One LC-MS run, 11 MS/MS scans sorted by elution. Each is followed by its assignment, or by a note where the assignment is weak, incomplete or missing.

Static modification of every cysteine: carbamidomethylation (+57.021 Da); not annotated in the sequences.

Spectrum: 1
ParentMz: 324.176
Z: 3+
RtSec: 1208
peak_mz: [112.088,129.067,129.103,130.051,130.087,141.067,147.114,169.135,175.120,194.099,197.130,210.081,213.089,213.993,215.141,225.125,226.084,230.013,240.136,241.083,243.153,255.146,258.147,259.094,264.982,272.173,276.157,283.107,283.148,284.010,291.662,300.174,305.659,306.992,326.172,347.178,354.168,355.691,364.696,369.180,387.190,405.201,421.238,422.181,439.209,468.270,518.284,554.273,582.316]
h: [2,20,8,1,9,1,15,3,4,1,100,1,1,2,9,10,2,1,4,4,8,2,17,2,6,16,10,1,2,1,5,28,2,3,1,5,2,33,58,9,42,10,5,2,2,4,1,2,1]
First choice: EIENGRPR (firm)
Molecular formula: C39H67N15O14 | Intensity explained: 39% | Bond coverage: 6 of 7 | Taxon: Homo sapiens | Precursor neutral mass: 969.506 Da
Matched peaks: 175.12 -> y1 +R, 272.17 -> y2 +P, 243.15 -> y4++ +GR, 300.17 -> y5++ +N, 364.70 -> y6++ +E, 421.24 -> y7++ +I, 255.15 -> y2-NH3, 468.27 -> y4-NH3, 582.32 -> y5-NH3, 291.66 -> y5-NH3++, 355.69 -> y6-H2O++, 225.13 -> b2-H2O, 354.17 -> b3-H2O, 215.14 -> a2, 112.09 -> immonium R-NH3

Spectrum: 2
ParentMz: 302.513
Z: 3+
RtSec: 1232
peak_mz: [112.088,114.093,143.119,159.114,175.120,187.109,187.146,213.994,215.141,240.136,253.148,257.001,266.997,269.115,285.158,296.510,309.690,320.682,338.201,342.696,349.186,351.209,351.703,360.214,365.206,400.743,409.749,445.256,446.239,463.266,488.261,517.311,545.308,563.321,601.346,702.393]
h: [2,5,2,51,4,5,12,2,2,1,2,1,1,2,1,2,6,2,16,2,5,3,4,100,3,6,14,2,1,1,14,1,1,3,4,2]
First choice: SVTIRSSR (firm)
Molecular formula: C36H68N14O13 | Intensity explained: 83% | Bond coverage: 6 of 7 | Taxon: Homo sapiens | Precursor neutral mass: 904.517 Da
Matched peaks: 175.12 -> y1 +R, 349.19 -> y3 +SS, 253.15 -> y4++ +R, 309.69 -> y5++ +I, 360.21 -> y6++ +T, 409.75 -> y7++ +V, 187.11 -> b2 +SV, 488.26 -> y4-NH3, 601.35 -> y5-NH3, 702.39 -> y6-NH3, 351.21 -> y6-H2O++, 351.70 -> y6-NH3++, 400.74 -> y7-H2O++, 159.11 -> a2, 296.51 -> parent-H2O+++, 187.15 -> internal-TI-CO, 215.14 -> internal-TI, 112.09 -> immonium R-NH3

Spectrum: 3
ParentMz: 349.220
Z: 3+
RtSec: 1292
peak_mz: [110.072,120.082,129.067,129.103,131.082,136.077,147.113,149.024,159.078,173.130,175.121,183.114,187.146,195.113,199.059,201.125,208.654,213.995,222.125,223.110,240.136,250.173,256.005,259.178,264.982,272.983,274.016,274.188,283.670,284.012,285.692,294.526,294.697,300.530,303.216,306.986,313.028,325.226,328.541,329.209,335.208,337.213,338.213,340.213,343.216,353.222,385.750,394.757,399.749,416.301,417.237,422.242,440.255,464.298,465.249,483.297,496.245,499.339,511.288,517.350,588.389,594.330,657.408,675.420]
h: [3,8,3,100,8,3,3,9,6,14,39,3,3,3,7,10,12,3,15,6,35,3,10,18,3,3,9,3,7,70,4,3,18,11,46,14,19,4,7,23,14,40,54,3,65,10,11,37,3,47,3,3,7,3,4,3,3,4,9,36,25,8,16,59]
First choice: EKISATLKR (firm)
Molecular formula: C45H84N14O14 | Intensity explained: 60% | Bond coverage: 7 of 8 | Taxon: Homo sapiens | Precursor neutral mass: 1044.638 Da
Matched peaks: 175.12 -> y1 +R, 303.22 -> y2 +K, 416.30 -> y3 +L, 208.65 -> y3++, 517.35 -> y4 +T, 259.18 -> y4++, 588.39 -> y5 +A, 294.70 -> y5++, 675.42 -> y6 +S, 338.21 -> y6++, 394.76 -> y7++ +I, 499.34 -> y4-H2O, 250.17 -> y4-H2O++, 285.69 -> y5-H2O++, 657.41 -> y6-H2O, 329.21 -> y6-H2O++, 385.75 -> y7-H2O++, 240.14 -> b2-H2O, 353.22 -> b3-H2O, 440.26 -> b4-H2O, 511.29 -> b5-H2O, 343.22 -> parent-H2O+++, 131.08 -> internal-SA-CO, 159.08 -> internal-SA, 173.13 -> internal-IS-CO, 183.11 -> internal-IS-H2O, 201.13 -> internal-IS

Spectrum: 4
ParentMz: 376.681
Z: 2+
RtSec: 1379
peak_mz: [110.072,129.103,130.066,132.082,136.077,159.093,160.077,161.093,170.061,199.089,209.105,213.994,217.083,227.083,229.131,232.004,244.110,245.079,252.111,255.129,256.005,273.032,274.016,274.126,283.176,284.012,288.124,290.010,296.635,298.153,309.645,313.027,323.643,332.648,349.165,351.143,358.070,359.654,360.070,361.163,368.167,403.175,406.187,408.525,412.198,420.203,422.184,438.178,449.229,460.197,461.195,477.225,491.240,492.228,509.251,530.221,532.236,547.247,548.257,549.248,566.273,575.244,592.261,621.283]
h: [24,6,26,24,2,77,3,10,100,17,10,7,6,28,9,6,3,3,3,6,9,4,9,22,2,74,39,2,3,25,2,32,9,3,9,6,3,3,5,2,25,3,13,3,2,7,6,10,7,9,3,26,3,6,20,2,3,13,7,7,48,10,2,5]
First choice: WGPNHAA (firm)
Molecular formula: C34H45N11O9 | Intensity explained: 40% | Bond coverage: 5 of 6 | Taxon: Homo sapiens | Precursor neutral mass: 751.347 Da
Matched peaks: 161.09 -> y2 +AA, 298.15 -> y3 +H, 412.20 -> y4 +N, 509.25 -> y5 +P, 255.13 -> y5++, 566.27 -> y6 +G, 244.11 -> b2 +WG, 592.26 -> b5 +PNH, 296.64 -> b5++, 492.23 -> y5-NH3, 549.25 -> y6-NH3, 438.18 -> b4-NH3, 575.24 -> b5-NH3, 288.12 -> b5-NH3++, 323.64 -> b6-NH3++, 368.17 -> parent-NH3++, 349.17 -> internal-PNH, 406.19 -> internal-GPNH, 420.20 -> internal-PNHA, 110.07 -> immonium H, 159.09 -> immonium W

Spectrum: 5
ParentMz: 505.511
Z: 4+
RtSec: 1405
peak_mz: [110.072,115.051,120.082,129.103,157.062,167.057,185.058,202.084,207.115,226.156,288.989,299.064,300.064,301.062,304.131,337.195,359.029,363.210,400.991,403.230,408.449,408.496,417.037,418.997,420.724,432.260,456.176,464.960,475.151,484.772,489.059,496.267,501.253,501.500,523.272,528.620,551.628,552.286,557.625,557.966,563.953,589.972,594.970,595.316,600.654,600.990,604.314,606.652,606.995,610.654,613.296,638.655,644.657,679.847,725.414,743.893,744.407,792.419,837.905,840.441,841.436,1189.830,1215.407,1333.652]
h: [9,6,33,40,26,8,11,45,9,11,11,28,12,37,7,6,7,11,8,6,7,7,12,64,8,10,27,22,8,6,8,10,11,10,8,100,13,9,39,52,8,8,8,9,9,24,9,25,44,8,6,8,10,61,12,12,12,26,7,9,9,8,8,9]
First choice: SNFSPKFNEKDGHVERK (firm)
Molecular formula: C88H135N27O28 | Intensity explained: 46% | Bond coverage: 9 of 16 | Taxon: Homo sapiens | Precursor neutral mass: 2018.015 Da
Matched peaks: 432.26 -> y3 +ERK, 725.41 -> y6 +GHV, 363.21 -> y6++, 840.44 -> y7 +D, 420.72 -> y7++, 484.77 -> y8++ +K, 679.85 -> y11++ +FNE, 743.89 -> y12++ +K, 496.27 -> y12+++, 792.42 -> y13++ +P, 528.62 -> y13+++, 557.63 -> y14+++ +S, 606.65 -> y15+++ +F, 202.08 -> b2 +SN, 129.10 -> y1-H2O, 185.06 -> b2-NH3, 501.25 -> parent-NH3++++, 226.16 -> internal-PK, 744.41 -> internal-PKFNEK, 110.07 -> immonium H, 120.08 -> immonium F, 501.50 -> parent-NH3++++ 13C

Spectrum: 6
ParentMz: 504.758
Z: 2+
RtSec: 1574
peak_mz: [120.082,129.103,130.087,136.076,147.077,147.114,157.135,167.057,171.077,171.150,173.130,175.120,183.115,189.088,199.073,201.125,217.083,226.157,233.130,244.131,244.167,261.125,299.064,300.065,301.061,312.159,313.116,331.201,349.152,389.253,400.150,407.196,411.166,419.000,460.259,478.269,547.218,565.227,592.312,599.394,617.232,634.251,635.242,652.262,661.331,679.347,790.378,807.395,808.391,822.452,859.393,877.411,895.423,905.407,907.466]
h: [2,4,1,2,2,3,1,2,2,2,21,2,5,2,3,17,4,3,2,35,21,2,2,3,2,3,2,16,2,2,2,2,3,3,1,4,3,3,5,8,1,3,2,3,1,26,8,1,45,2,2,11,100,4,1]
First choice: ISESNFSPK (firm)
Molecular formula: C44H69N11O16 | Intensity explained: 75% | Bond coverage: 8 of 8 | Taxon: Homo sapiens | Precursor neutral mass: 1007.501 Da
Matched peaks: 147.11 -> y1 +K, 244.17 -> y2 +P, 331.20 -> y3 +S, 478.27 -> y4 +F, 592.31 -> y5 +N, 679.35 -> y6 +S, 808.39 -> y7 +E, 895.42 -> y8 +S, 201.13 -> b2 +IS, 129.10 -> y1-H2O, 130.09 -> y1-NH3, 226.16 -> y2-H2O, 460.26 -> y4-H2O, 661.33 -> y6-H2O, 790.38 -> y7-H2O, 877.41 -> y8-H2O, 183.12 -> b2-H2O, 312.16 -> b3-H2O, 173.13 -> a2, 189.09 -> internal-SE-CO, 199.07 -> internal-SE-H2O, 217.08 -> internal-SE, 349.15 -> internal-SNF, 120.08 -> immonium F

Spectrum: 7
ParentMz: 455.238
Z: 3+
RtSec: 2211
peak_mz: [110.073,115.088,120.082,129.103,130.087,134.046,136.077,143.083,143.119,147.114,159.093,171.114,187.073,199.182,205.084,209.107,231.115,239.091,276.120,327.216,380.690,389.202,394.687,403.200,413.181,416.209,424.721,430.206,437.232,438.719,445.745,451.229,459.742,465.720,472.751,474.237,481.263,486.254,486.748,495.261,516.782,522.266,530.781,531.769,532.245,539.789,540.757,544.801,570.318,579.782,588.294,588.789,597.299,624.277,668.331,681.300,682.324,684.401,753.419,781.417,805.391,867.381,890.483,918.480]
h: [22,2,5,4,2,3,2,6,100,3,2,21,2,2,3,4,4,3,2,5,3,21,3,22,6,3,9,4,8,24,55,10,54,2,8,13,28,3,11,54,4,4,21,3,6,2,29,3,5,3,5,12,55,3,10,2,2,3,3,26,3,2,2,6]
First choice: GLLGRWGPNHAAD (firm)
Molecular formula: C60H90N20O17 | Intensity explained: 38% | Bond coverage: 9 of 12 | Taxon: Homo sapiens | Precursor neutral mass: 1362.692 Da
Matched peaks: 134.05 -> y1 +D, 205.08 -> y2 +A, 276.12 -> y3 +A, 413.18 -> y4 +H, 624.28 -> y6 +PN, 681.30 -> y7 +G, 867.38 -> y8 +W, 540.76 -> y10++ +GR, 597.30 -> y11++ +L, 171.11 -> b2 +GL, 544.80 -> b10++, 187.07 -> y2-H2O, 532.25 -> y10-NH3++, 588.29 -> y11-H2O++, 588.79 -> y11-NH3++, 143.12 -> a2, 327.22 -> internal-LGR, 110.07 -> immonium H, 159.09 -> immonium W

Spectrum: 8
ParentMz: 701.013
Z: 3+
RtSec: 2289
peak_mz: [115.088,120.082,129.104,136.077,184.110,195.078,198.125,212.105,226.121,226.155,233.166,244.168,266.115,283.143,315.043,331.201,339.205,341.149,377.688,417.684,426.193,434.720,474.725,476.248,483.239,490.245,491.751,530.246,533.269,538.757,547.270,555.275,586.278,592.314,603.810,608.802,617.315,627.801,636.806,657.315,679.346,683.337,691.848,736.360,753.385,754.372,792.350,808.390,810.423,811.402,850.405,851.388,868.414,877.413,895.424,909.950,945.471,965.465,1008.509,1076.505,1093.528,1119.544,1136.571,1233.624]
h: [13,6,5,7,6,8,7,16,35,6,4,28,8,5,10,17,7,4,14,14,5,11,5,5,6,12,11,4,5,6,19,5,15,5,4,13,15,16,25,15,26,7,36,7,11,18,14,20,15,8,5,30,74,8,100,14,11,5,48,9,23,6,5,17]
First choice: LAGPRWADPQISESNFSPK selected as M+1 (tentative); LAGPR[+0.9840]WADPQISESNFSPK (tentative)
Taxon: Homo sapiens | Precursor neutral mass: 2100.017 Da (M+1 peak)
Matched peaks (first sequence): 244.17 -> y2 +PK, 331.20 -> y3 +S, 592.31 -> y5 +NF, 679.35 -> y6 +S, 808.39 -> y7 +E, 895.42 -> y8 +S, 1008.51 -> y9 +I, 1136.57 -> y10 +Q, 1233.62 -> y11 +P, 617.32 -> y11++, 339.21 -> b4, 129.10 -> y1-H2O, 877.41 -> y8-H2O, 1119.54 -> y10-NH3, 608.80 -> y11-NH3++, 226.12 -> internal-AGP, 341.15 -> internal-DPQ, 120.08 -> immonium F

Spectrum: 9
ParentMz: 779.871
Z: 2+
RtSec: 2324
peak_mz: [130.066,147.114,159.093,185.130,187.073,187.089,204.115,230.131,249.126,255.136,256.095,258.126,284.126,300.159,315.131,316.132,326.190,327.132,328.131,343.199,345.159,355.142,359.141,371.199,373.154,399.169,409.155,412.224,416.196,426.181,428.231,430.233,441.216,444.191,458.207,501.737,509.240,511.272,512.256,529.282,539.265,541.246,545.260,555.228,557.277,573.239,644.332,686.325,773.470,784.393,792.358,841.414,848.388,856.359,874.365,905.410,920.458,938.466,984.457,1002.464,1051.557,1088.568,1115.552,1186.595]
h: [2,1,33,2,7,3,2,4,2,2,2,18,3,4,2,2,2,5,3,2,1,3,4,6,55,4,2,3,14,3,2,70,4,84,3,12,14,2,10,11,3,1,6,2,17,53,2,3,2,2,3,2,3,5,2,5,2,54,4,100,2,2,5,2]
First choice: GEWAIPGGM[+15.9949]VDPGEK (firm)
Molecular formula: C68H103N17O23S | Intensity explained: 86% | Bond coverage: 10 of 14 | Taxon: Homo sapiens | Precursor neutral mass: 1557.727 Da
Matched peaks: 147.11 -> y1 +K, 430.23 -> y4 +PGE, 545.26 -> y5 +D, 644.33 -> y6 +V, 848.39 -> y8 +GM[+15.9949], 905.41 -> y9 +G, 1002.46 -> y10 +P, 501.74 -> y10++, 1115.55 -> y11 +I, 1186.60 -> y12 +A, 187.07 -> b2 +GE, 373.15 -> b3 +W, 444.19 -> b4 +A, 557.28 -> b5 +I, 412.22 -> y4-H2O, 784.39 -> y8-CH4SO, 841.41 -> y9-CH4SO, 938.47 -> y10-CH4SO, 984.46 -> y10-H2O, 1051.56 -> y11-CH4SO, 355.14 -> b3-H2O, 426.18 -> b4-H2O, 539.27 -> b5-H2O, 345.16 -> a3, 416.20 -> a4, 529.28 -> a5, 185.13 -> internal-AI, 230.13 -> internal-WA-CO, 258.13 -> internal-WA, 284.13 -> internal-PGE, 316.13 -> internal-EW, 359.14 -> internal-PGGM[+15.9949], 458.21 -> internal-PGGM[+15.9949]V, 573.24 -> internal-PGGM[+15.9949]VD, 159.09 -> immonium W

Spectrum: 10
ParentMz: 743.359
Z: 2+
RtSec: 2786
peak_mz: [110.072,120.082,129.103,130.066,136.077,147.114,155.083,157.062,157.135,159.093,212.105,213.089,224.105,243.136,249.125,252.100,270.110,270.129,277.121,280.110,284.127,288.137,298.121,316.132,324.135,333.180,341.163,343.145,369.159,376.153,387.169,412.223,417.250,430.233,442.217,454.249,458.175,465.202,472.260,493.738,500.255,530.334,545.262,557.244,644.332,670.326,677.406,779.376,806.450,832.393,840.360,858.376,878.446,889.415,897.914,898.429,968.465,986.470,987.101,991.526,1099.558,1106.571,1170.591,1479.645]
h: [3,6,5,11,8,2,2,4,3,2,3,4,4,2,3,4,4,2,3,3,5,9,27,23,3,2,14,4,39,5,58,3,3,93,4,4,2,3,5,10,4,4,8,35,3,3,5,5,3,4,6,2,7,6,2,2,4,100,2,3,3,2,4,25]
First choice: EWAIPGGMVDPGEK (firm)
Molecular formula: C66H100N16O21S | Intensity explained: 75% | Bond coverage: 10 of 13 | Taxon: Homo sapiens | Precursor neutral mass: 1484.703 Da
Matched peaks: 147.11 -> y1 +K, 333.18 -> y3 +GE, 430.23 -> y4 +P, 545.26 -> y5 +D, 644.33 -> y6 +V, 832.39 -> y8 +GM, 889.42 -> y9 +G, 986.47 -> y10 +P, 493.74 -> y10++, 1099.56 -> y11 +I, 1170.59 -> y12 +A, 316.13 -> b2 +EW, 387.17 -> b3 +A, 500.26 -> b4 +I, 129.10 -> y1-H2O, 412.22 -> y4-H2O, 968.47 -> y10-H2O, 670.33 -> y13-NH3++, 298.12 -> b2-H2O, 369.16 -> b3-H2O, 288.14 -> a2, 472.26 -> a4, 155.08 -> internal-PG, 212.11 -> internal-PGG, 213.09 -> internal-DP, 270.11 -> internal-DPG, 284.13 -> internal-PGE, 343.15 -> internal-PGGM, 442.22 -> internal-PGGMV, 557.24 -> internal-PGGMVD, 159.09 -> immonium W

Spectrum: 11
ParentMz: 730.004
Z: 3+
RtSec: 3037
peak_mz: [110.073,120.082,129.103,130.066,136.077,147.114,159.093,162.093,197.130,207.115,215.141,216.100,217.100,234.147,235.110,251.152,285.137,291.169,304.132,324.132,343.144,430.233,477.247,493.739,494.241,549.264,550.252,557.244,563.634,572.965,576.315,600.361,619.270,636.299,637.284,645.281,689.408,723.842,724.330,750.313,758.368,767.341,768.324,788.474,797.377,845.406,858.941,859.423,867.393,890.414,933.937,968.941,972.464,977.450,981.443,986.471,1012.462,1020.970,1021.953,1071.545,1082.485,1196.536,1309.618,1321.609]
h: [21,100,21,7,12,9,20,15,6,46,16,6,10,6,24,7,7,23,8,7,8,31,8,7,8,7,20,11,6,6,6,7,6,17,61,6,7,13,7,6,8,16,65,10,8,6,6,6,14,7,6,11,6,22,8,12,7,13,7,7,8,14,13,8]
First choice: FSSSWFHLNTNVMSGSN[+0.9840]GSK (firm)
Molecular formula: C95H138N26O32S | Intensity explained: 69% | Bond coverage: 17 of 19 | Taxon: Homo sapiens | Precursor neutral mass: 2186.990 Da
Matched peaks: 147.11 -> y1 +K, 234.15 -> y2 +S, 291.17 -> y3 +G, 550.25 -> y6 +GSN[+0.9840], 637.28 -> y7 +S, 768.32 -> y8 +M, 867.39 -> y9 +V, 981.44 -> y10 +N, 1082.49 -> y11 +T, 1196.54 -> y12 +N, 1309.62 -> y13 +L, 723.84 -> y14++ +H, 797.38 -> y15++ +F, 890.41 -> y16++ +W, 933.94 -> y17++ +S, 977.45 -> y18++ +S, 1020.97 -> y19++ +S, 235.11 -> b2 +FS, 1321.61 -> b11, 129.10 -> y1-H2O, 619.27 -> y7-H2O, 750.31 -> y8-H2O, 968.94 -> y18-NH3++, 1012.46 -> y19-NH3++, 217.10 -> b2-H2O, 304.13 -> b3-H2O, 207.12 -> a2, 724.33 -> parent-NH3+++, 216.10 -> internal-NT, 251.15 -> internal-HL, 285.14 -> internal-FH, 110.07 -> immonium H, 120.08 -> immonium F, 159.09 -> immonium W

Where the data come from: The sample was taken from Homo sapiens. Fragmentation technique: HCD.